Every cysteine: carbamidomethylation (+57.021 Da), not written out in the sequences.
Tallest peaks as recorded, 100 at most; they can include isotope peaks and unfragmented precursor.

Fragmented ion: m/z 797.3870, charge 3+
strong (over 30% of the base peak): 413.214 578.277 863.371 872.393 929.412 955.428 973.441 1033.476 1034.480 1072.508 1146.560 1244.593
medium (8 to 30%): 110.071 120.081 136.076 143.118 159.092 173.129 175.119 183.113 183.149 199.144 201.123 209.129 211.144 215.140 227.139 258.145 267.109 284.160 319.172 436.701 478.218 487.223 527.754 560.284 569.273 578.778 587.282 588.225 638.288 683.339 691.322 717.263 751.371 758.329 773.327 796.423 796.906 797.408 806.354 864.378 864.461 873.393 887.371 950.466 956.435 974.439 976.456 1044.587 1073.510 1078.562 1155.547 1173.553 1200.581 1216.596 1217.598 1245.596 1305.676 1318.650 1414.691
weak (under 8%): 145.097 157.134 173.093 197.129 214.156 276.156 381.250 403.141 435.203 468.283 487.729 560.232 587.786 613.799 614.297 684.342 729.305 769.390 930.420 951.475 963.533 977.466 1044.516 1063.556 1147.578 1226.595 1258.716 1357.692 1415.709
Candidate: [Acetyl]-ALCDRDVTVTAIGIGDMFHEK (confidence 0.99)
Precursor error: -0.6 ppm
Cleavages seen: 15 of 20
Protein's organism: Homo sapiens
Neutral mass: 2389.139 Da
Peak assignments: [(276.156, "y2"), (413.214, "y3"), (560.284, "y4"), (691.322, "y5"), (806.354, "y6"), (863.371, "y7"), (976.456, "y8"), (1033.476, "y9"), (1146.560, "y10"), (1217.598, "y11"), (1318.650, "y12"), (227.139, "b2"), (773.327, "b6"), (872.393, "b7"), (436.701, "b7²⁺"), (973.441, "b8"), (487.223, "b8²⁺"), (1072.508, "b9"), (1173.553, "b10"), (587.282, "b10²⁺"), (1244.593, "b11"), (1414.691, "b13"), (258.145, "y2-H2O"), (1200.581, "y11-NH3"), (751.371, "y14-NH3²⁺"), (209.129, "b2-H2O"), (955.428, "b8-H2O"), (478.218, "b8-H2O²⁺"), (527.754, "b9-H2O²⁺"), (1155.547, "b10-H2O"), (578.277, "b10-H2O²⁺"), (613.799, "b11-H2O²⁺"), (199.144, "a2"), (1044.516, "a9"), (1216.596, "a11"), (145.097, "internal TA-CO"), (173.093, "internal TA"), (173.129, "internal VT-CO"), (183.113, "internal VT-H2O"), (201.123, "internal VT"), (267.109, "internal HE"), (110.071, "imm(H)"), (120.081, "imm(F)"), (487.729, "b8²⁺ isotope"), (578.778, "b10-H2O²⁺ isotope"), (587.786, "b10²⁺ isotope"), (614.297, "b11-H2O²⁺ isotope"), (864.378, "y7 isotope"), (873.393, "b7 isotope"), (956.435, "b8-H2O isotope"), (974.439, "b8 isotope"), (977.466, "y8 isotope"), (1034.480, "y9 isotope"), (1073.510, "b9 isotope"), (1245.596, "b11 isotope")]

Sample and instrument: The sample originates from Homo sapiens. Sample conditions: clinical group: histologically normal; time: adult; material: prostate; extract: SDS-PAGE gel protein fractionation; method: gel fractionation, LTQ Orbitrap Elite; fraction: 06. Cleaved with trypsin. Dissociation method: HCD.